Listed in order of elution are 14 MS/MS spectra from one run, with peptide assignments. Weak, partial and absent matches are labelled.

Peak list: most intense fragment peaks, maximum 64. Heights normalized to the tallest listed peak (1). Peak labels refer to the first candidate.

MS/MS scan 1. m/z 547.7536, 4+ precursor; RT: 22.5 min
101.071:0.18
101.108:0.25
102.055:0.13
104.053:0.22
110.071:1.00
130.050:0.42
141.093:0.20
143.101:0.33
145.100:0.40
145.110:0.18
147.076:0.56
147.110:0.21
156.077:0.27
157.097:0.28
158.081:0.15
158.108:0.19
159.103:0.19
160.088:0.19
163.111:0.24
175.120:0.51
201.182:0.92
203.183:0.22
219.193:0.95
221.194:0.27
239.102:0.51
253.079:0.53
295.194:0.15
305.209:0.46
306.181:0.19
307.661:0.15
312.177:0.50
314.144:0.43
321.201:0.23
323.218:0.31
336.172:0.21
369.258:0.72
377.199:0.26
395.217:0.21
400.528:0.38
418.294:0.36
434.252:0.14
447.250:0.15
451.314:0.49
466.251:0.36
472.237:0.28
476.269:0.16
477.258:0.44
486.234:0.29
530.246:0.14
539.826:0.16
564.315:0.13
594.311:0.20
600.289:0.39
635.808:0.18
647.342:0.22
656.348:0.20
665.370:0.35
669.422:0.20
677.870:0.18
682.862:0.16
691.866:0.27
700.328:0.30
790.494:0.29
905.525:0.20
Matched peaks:
175.120: y1
530.246: y4
477.258: b2
307.661: b3(2+)
336.172: b4(2+)
486.234: b6(2+)
600.289: b8(2+)
400.528: b8(3+)
635.808: b9(2+)
700.328: b10(2+)
395.217: y3-CH4SO
466.251: y4-CH4SO
594.311: y5-CH4SO
101.071: imm(Q)
102.055: imm(E)
104.053: imm(M)
110.071: imm(H)
305.209: whole tag
Peptide: [iTRAQ8plex]-GDHGYHLDAEMQAHM[Oxidation]R (0.80); else [iTRAQ8plex]-GDHGYHLDAEM[Oxidation]QAHMR (0.15)
Measured neutral mass: 2186.985 Da

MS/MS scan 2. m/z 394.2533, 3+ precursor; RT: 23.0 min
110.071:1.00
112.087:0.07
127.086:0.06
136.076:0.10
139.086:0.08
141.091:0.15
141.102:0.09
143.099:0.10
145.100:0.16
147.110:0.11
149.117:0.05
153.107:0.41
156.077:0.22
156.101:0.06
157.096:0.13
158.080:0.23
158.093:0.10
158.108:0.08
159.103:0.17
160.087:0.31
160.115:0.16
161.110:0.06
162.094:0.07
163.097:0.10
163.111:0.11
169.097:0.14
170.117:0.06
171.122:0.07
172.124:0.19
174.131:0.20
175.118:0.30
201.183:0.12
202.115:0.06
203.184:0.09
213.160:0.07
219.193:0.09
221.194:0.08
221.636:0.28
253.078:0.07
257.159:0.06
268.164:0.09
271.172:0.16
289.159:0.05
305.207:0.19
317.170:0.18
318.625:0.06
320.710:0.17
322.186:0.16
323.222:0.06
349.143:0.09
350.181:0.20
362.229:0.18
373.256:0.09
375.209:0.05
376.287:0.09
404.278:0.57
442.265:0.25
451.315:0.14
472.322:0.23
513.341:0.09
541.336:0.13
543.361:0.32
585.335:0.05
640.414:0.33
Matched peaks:
175.118: y1
373.256: y3
472.322: y4
543.361: y5
640.414: y6
320.710: y6(2+)
404.278: b1
541.336: b2
271.172: b2(2+)
158.093: y1-NH3
257.159: y2-NH3
376.287: a1
513.341: a2
268.164: int. PAV
110.071: imm(H)
112.087: imm(R-NH3)
Peptide: [iTRAQ8plex]-VHPAVVVR (0.99)
Precursor mass error: -1.2 ppm; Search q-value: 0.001; Measured neutral mass: 1179.738 Da; Order not shown by the fragments: none

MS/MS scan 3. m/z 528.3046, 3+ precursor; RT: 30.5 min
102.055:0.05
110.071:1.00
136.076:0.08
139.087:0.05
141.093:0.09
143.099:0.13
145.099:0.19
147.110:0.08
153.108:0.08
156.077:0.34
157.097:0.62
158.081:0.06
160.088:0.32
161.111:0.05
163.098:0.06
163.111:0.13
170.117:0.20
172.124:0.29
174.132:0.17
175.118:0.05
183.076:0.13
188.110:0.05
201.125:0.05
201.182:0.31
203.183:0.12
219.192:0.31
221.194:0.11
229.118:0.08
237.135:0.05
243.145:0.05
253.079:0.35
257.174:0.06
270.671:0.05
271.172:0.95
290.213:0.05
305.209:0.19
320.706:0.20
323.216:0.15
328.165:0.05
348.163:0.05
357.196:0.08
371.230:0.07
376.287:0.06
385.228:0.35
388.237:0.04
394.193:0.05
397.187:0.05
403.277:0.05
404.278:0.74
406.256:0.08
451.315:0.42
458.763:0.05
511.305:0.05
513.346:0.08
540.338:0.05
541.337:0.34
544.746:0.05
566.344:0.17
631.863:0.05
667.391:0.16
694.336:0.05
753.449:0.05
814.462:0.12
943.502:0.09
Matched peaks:
451.315: y1
566.344: y2
667.391: y3
814.462: y4
943.502: y5
404.278: b1
541.337: b2
271.172: b2(2+)
320.706: b3(2+)
385.228: b4(2+)
458.763: b5(2+)
376.287: a1
513.346: a2
201.125: int. VE-CO
229.118: int. VE
237.135: int. HV
102.055: imm(E)
110.071: imm(H)
305.209: whole tag
Peptide: [iTRAQ8plex]-VHVEFTDK[iTRAQ8plex] (0.99)
Precursor mass error: -3.6 ppm; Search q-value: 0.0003; Measured neutral mass: 1581.892 Da; Order not shown by the fragments: none

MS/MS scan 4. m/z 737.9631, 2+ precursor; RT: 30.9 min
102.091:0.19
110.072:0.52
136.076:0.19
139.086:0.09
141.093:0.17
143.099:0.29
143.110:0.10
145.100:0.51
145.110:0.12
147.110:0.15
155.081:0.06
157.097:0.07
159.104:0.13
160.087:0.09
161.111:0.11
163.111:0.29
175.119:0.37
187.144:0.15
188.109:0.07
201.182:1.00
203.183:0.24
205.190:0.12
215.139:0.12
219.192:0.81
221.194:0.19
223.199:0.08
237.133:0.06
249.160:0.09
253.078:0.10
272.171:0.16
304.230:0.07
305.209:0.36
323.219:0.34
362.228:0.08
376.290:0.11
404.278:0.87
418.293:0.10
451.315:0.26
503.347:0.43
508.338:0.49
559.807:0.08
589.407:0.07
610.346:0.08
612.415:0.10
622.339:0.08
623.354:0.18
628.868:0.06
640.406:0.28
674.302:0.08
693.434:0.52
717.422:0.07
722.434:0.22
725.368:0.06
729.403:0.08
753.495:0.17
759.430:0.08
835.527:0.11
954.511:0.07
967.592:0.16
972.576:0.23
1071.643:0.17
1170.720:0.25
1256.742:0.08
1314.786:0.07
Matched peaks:
451.315: y1
508.338: y2
623.354: y3
722.434: y4
835.527: y5
972.576: y6
1071.643: y7
404.278: b1
503.347: b2
640.406: b3
753.495: b4
967.592: b6
376.290: a1
612.415: a3
110.072: imm(H)
Peptide: [iTRAQ8plex]-VVHIVDGK[iTRAQ8plex] (0.99)
Precursor mass error: -0.8 ppm; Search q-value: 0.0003; Measured neutral mass: 1473.912 Da; Order not shown by the fragments: none

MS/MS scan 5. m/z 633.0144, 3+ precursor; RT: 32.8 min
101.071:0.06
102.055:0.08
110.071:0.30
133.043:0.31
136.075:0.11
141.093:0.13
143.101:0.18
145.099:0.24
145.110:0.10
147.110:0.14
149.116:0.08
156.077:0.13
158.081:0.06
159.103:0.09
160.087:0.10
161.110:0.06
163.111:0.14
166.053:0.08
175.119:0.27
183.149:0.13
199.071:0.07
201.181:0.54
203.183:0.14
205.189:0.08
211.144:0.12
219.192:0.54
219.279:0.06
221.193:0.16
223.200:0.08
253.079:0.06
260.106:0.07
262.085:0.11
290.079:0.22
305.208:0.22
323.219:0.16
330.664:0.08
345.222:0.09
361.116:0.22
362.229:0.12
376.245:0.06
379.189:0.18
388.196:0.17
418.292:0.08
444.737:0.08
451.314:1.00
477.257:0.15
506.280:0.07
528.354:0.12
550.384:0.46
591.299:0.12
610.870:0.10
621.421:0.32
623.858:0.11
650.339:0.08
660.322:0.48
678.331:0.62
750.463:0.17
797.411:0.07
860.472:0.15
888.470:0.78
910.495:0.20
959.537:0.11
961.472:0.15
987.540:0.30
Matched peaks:
451.314: y1
550.384: y2
621.421: y3
750.463: y4
910.495: y5
362.229: b1
477.257: b2
591.299: b4
678.331: b5
888.470: b7
987.540: b8
660.322: b5-H2O
506.280: a3
650.339: a5
860.472: a7
959.537: a8
361.116: int. C[Carbamidomethyl]EA
102.055: imm(E)
133.043: imm(C(cam))
305.208: whole tag
Peptide: [iTRAQ8plex]-GDGGSPLVC[Carbamidomethyl]EAVK[iTRAQ8plex] (0.99)
Precursor mass error: -1.2 ppm; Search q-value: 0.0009; Measured neutral mass: 1896.021 Da; Order not shown by the fragments: P6-L7

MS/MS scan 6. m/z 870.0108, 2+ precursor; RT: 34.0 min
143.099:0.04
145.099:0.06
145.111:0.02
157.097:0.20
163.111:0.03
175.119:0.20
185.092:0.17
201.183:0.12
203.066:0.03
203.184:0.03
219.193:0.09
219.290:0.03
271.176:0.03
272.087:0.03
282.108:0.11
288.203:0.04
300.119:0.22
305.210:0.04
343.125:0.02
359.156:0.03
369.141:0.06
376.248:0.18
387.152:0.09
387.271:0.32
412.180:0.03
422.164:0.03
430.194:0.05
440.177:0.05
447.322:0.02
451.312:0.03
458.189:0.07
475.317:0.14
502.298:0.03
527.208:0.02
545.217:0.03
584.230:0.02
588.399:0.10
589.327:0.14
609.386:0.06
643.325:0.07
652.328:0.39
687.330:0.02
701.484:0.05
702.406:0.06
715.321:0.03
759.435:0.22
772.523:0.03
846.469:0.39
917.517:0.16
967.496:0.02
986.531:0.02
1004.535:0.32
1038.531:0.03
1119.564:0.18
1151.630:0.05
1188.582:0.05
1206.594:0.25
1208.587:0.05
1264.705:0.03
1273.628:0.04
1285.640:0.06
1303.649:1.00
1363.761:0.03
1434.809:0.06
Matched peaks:
451.312: y1
609.386: y3
967.496: y6
1038.531: y7
1151.630: y8
1264.705: y9
1363.761: y10
376.248: b1
475.317: b2
588.399: b3
701.484: b4
772.523: b5
447.322: a2
305.210: whole tag
Peptide: [iTRAQ8plex]-AVILANEDTGK[iTRAQ8plex] (0.90)
Precursor mass error: -0.9 ppm; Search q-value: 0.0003; Measured neutral mass: 1738.007 Da; Order not shown by the fragments: N6-D8, T9-G10

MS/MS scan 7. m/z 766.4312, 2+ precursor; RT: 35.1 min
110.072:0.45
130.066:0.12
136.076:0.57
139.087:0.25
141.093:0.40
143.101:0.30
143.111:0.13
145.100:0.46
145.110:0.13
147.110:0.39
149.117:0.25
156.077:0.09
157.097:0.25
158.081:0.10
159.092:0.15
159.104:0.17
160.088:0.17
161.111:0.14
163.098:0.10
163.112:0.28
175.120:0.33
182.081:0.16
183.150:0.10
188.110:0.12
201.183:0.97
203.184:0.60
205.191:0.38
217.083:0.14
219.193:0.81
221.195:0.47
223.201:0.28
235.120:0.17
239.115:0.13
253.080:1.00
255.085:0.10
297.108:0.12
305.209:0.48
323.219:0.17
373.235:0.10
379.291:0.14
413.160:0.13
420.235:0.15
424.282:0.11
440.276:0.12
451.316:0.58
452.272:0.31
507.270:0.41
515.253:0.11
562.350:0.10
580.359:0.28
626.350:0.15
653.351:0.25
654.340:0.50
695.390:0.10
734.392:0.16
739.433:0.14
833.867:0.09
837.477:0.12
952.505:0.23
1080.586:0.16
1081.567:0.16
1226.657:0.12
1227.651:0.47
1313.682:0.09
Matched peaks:
451.316: y1
580.359: y2
695.390: y3
1080.586: y7
452.272: b1
653.351: b3
837.477: b5
952.505: b6
1081.567: b7
562.350: y2-H2O
424.282: a1
Peptide: [iTRAQ8plex]-FSNLADEK[iTRAQ8plex] (0.90)
Precursor mass error: -1.6 ppm; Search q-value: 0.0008; Measured neutral mass: 1530.848 Da; Order not shown by the fragments: S2-N3, L4-A5

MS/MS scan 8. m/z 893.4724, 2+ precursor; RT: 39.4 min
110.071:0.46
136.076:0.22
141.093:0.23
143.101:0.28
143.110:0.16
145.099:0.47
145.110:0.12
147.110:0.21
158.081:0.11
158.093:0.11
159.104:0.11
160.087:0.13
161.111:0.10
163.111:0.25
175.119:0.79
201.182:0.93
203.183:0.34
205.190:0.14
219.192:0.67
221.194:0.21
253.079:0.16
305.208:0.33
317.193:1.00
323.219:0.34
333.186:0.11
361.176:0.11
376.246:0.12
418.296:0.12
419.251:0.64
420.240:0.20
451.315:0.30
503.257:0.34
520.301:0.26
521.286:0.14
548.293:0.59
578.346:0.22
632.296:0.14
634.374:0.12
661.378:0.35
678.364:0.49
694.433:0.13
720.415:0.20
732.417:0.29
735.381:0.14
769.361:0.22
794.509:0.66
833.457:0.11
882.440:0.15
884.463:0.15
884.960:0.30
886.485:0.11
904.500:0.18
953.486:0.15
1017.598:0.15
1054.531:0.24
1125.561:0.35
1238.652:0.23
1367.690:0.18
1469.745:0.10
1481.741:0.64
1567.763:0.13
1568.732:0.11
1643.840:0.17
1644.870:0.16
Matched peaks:
175.119: y1
317.193: y3
503.257: y5
632.296: y6
769.361: y7
882.440: y8
953.486: y9
1054.531: y10
1125.561: y11
1238.652: y12
1367.690: y13
419.251: b1
548.293: b2
661.378: b3
732.417: b4
833.457: b5
904.500: b6
1017.598: b7
1469.745: b11
735.381: b11(2+)
158.093: y1-NH3
886.485: b6-H2O
520.301: a2
884.463: prec-H2O(2+)
884.960: prec-NH3(2+)
110.071: imm(H)
Peptide: [iTRAQ8plex]-NELATALHEADAAR (0.99)
Precursor mass error: -1.2 ppm; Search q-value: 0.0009; Measured neutral mass: 1784.930 Da; Order not shown by the fragments: A10-D11

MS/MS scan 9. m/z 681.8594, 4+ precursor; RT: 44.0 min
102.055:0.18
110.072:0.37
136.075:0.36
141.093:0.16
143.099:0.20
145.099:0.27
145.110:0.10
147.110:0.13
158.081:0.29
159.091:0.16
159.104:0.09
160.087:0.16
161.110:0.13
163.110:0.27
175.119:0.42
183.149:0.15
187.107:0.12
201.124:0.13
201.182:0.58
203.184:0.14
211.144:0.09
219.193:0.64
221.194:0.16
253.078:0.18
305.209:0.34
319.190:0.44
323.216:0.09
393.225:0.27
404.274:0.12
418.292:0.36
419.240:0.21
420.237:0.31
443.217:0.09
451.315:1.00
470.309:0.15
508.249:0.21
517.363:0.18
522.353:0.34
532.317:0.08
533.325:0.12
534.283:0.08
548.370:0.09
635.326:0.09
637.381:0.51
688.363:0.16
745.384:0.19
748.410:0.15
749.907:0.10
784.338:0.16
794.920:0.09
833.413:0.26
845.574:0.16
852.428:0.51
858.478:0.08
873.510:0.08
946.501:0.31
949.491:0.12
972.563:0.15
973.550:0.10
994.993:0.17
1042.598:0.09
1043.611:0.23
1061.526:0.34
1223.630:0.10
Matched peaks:
451.315: y1
522.353: y2
637.381: y3
319.190: y3(2+)
534.283: b3
635.326: b4
748.410: b5
688.363: b10(2+)
745.384: b12(2+)
794.920: b13(2+)
852.428: b14(2+)
994.993: b17(2+)
102.055: imm(E)
110.072: imm(H)
Peptide: [iTRAQ8plex]-GGDTILFTHEGGVDIGDVDAK[iTRAQ8plex] (0.99)
Precursor mass error: -5.2 ppm; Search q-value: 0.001; Measured neutral mass: 2723.408 Da; Order not shown by the fragments: G1-D3, L6-E10, I15-D17

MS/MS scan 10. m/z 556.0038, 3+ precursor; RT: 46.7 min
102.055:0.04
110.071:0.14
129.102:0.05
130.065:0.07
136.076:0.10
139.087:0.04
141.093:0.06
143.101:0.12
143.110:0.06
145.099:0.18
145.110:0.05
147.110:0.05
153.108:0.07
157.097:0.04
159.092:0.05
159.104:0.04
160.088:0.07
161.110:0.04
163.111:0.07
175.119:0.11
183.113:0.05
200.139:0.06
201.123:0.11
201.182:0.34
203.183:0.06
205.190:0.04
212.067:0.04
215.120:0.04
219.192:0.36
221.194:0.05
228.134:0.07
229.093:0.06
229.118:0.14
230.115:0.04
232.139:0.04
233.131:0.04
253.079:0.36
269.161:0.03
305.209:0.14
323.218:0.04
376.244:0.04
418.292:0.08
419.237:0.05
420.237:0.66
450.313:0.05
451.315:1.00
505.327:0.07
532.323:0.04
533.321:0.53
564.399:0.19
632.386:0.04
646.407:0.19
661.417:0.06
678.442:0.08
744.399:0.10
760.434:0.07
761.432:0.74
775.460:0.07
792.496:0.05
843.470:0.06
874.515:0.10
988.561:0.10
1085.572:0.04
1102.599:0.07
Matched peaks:
451.315: y1
564.399: y2
678.442: y3
420.237: b1
533.321: b2
646.407: b3
761.432: b4
874.515: b5
988.561: b6
1102.599: b7
661.417: y3-NH3
775.460: y4-NH3
1085.572: b7-NH3
505.327: a2
200.139: int. LN-CO
201.123: int. LD-CO
228.134: int. LN
229.093: int. NN
229.118: int. LD
305.209: whole tag
Peptide: [iTRAQ8plex]-DILDLNNLK[iTRAQ8plex] (0.99)
Precursor mass error: -1.6 ppm; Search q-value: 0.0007; Measured neutral mass: 1664.990 Da; Order not shown by the fragments: none

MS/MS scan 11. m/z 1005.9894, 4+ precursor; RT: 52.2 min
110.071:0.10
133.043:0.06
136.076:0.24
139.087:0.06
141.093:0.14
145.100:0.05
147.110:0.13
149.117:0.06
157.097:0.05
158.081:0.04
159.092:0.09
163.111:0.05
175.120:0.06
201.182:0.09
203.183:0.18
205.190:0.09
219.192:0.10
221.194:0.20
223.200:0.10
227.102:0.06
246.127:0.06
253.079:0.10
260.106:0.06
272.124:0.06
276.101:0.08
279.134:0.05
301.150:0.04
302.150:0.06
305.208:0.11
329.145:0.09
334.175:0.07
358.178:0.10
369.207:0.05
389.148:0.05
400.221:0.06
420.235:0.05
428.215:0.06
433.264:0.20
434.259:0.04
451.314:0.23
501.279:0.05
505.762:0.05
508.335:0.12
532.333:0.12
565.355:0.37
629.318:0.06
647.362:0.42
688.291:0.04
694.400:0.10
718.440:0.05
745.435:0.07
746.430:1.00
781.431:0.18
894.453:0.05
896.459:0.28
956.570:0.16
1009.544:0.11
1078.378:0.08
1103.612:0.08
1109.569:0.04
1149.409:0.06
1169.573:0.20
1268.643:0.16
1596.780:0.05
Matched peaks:
451.314: y1
508.335: y2
565.355: y3
694.400: y4
781.431: y5
896.459: y6
1009.544: y7
1169.573: y8
1268.643: y9
433.264: b1
532.333: b2
647.362: b3
746.430: b4
956.570: b6
1103.612: b7
718.440: a4
157.097: int. VG
260.106: int. VC[Carbamidomethyl]
334.175: int. AVY
358.178: int. PIM[Oxidation]
389.148: int. C[Carbamidomethyl]ID
688.291: int. PIM[Oxidation]TND
133.043: imm(C(cam))
136.076: imm(Y)
305.208: whole tag
Peptide: [iTRAQ8plex]-QVDVPIM[Oxidation]TNDDC[Carbamidomethyl]DAVYGIVGNGVVC[Carbamidomethyl]IDSEGGK[iTRAQ8plex] (0.90)
Precursor mass error: -2.3 ppm; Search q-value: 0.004; Measured neutral mass: 4019.928 Da; Order not shown by the fragments: P5-I6, T8-V23

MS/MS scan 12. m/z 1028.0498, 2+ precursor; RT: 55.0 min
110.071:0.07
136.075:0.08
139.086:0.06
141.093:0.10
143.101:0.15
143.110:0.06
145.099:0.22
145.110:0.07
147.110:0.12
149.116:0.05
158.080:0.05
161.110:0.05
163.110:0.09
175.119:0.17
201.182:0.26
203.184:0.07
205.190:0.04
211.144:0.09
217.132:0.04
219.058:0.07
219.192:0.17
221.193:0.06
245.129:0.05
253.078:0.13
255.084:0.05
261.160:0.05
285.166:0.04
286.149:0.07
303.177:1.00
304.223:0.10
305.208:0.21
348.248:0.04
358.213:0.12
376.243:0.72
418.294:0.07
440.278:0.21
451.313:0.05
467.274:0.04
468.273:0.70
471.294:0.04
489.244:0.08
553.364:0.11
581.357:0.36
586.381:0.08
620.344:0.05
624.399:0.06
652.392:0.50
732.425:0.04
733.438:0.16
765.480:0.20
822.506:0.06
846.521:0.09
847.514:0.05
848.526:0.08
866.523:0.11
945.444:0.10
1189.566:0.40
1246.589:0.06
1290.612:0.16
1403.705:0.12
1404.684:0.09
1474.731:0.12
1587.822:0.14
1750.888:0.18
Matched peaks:
175.119: y1
303.177: y2
489.244: y4
945.444: y8
1189.566: y10
1290.612: y11
1403.705: y12
1474.731: y13
1587.822: y14
468.273: b1
581.357: b2
652.392: b3
765.480: b4
866.523: b5
285.166: y2-H2O
286.149: y2-NH3
848.526: b5-H2O
440.278: a1
553.364: a2
624.399: a3
217.132: int. PF-CO
245.129: int. PF
136.075: imm(Y)
Peptide: [iTRAQ8plex]-YLALTPFPVMEADQR (0.99)
Precursor mass error: +1.8 ppm; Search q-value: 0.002; Measured neutral mass: 2054.085 Da; Order not shown by the fragments: P6-F7, P8-E11, A12-D13

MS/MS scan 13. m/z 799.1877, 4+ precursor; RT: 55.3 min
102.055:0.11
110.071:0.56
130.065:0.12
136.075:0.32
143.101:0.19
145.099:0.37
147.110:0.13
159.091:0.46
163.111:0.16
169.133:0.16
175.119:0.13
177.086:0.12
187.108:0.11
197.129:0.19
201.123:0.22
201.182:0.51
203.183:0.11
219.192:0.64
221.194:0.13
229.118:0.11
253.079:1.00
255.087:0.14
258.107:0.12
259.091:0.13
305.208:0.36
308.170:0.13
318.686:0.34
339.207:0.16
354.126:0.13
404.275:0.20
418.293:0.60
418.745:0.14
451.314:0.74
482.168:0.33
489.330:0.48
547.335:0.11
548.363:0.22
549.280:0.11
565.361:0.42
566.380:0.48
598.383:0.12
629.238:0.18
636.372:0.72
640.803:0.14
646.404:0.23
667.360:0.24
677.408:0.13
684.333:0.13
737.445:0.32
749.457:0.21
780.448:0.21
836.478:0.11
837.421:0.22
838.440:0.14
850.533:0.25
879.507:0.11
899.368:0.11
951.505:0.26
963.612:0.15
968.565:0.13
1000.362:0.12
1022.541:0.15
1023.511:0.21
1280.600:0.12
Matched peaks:
451.314: y1
565.361: y2
737.445: y4
850.533: y5
963.612: y6
418.293: b1
489.330: b2
636.372: b3
749.457: b4
836.478: b5
951.505: b6
1022.541: b7
598.383: y8-H2O(2+)
308.170: int. LGH
102.055: imm(E)
110.071: imm(H)
305.208: whole tag
Peptide: [iTRAQ8plex]-LAM[Oxidation]LSDATEEDNSLLGHLLLTANK[iTRAQ8plex] (0.99)
Precursor mass error: +1.7 ppm; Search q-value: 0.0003; Measured neutral mass: 3192.722 Da; Order not shown by the fragments: T8-L18, T21-A22

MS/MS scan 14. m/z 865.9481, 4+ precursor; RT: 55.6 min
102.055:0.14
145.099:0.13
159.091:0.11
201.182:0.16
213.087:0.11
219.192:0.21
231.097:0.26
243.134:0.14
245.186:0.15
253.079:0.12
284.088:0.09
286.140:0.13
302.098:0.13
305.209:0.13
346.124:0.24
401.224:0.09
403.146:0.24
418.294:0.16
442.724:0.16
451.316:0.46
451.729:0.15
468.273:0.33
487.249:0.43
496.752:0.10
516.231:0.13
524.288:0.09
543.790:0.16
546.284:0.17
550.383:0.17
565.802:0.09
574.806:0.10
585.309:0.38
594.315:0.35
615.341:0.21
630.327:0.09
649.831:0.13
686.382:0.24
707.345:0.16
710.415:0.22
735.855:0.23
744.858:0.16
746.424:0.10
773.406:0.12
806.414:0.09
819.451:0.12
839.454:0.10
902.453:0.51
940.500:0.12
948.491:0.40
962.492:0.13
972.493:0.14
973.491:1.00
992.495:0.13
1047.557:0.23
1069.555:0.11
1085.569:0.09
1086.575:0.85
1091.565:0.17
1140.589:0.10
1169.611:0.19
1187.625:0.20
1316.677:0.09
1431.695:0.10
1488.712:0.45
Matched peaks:
451.316: y1
550.383: y2
710.415: y3
839.454: y4
940.500: y5
1069.555: y6
1140.589: y7
418.294: b1
819.451: b5
948.491: b6
1047.557: b7
102.055: imm(E)
305.209: whole tag
Peptide: [iTRAQ8plex]-INESAEVTETC[Carbamidomethyl]LELVTNLAETEC[Carbamidomethyl]VK[iTRAQ8plex] (0.90)
Precursor mass error: +1.7 ppm; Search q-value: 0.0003; Measured neutral mass: 3459.763 Da; Order not shown by the fragments: N2-A5, T8-L18

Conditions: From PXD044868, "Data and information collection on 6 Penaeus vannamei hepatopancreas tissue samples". The sample was obtained from Penaeus vannamei. Hepatopancreas protein extraction, iTRAQ labelling of pooled subgroups (3 per group), LC-MS/MS on a Q Exactive HF. Experimental condition: material: hepatopancreas; treatment: white spot syndrome virus infection; time: 12 h post infection. The protease used was trypsin. Measured on Q Exactive HF.